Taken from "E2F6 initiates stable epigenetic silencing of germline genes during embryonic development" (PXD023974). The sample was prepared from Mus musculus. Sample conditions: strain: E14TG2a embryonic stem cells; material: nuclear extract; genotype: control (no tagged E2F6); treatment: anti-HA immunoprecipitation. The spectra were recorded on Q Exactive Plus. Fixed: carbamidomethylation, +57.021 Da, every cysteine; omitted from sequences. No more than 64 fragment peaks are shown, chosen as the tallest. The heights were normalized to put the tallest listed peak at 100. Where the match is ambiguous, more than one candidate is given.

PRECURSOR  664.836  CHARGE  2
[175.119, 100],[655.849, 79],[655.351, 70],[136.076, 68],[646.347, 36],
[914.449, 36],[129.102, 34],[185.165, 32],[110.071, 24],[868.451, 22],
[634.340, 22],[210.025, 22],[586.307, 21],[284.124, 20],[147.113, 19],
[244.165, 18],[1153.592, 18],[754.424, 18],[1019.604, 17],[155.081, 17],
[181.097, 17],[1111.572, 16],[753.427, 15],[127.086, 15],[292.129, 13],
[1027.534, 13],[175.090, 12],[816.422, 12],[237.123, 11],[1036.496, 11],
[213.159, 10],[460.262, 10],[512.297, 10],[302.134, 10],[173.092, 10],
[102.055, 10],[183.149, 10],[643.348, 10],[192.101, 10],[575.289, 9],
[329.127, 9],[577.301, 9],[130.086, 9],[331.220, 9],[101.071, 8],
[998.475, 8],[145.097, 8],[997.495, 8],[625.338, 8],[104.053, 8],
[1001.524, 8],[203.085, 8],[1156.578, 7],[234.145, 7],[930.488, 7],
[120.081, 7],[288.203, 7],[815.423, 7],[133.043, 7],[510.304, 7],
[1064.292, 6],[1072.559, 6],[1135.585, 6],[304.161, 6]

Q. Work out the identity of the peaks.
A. 175.12 is y1 | 288.20 is y2 | 512.30 is y4 | 754.42 is y6 | 914.45 is y7 | 1027.53 is y8 | 1156.58 is y9 | 173.09 is b2 | 302.13 is b3 | 155.08 is b2-H2O | 284.12 is b3-H2O | 145.10 is a2 | 102.06 is imm. E | 110.07 is imm. H | 133.04 is imm. C(cam)

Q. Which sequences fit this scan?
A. ATEICELSHLR (firm)

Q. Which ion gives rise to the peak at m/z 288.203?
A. The peak at m/z 288.203 is y2: the last 2 residues (LR), charge 1+.